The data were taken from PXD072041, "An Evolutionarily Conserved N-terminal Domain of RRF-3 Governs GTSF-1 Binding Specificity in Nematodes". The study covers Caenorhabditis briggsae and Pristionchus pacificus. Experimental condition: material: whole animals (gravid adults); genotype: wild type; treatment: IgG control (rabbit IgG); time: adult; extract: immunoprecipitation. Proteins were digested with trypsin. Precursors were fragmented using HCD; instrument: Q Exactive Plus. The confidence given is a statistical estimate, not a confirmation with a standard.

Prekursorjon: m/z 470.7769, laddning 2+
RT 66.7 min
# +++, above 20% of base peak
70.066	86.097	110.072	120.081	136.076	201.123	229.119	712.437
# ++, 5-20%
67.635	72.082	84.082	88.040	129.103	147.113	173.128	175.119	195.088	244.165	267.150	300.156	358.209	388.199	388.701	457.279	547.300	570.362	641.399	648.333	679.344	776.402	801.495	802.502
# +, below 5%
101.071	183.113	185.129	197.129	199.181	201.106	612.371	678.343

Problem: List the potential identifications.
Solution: DLAAIVNPK (confident, 99%)

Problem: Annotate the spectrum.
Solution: 70.066 (imm(P)); 72.082 (imm(V)); 84.082 (imm(K-NH3)); 86.097 (imm(L/I)); 88.040 (a(1)); 129.103 (y(1)-H2O); 147.113 (y(1)); 185.129 (LA internal); 201.123 (a(2)); 229.119 (b(2)); 244.165 (y(2)); 300.156 (b(3)); 358.209 (y(3)); 457.279 (y(4)); 570.362 (y(5)); 641.399 (y(6)); 712.437 (y(7))

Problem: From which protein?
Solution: Dehydrogenase (WBGene00099381, A0A2A6B5T4, Pristionchus pacificus), residues 42 to 50 (shared; other genes: 1).

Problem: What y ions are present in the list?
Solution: y1, y2, y3, y4, y5, y6 and y7.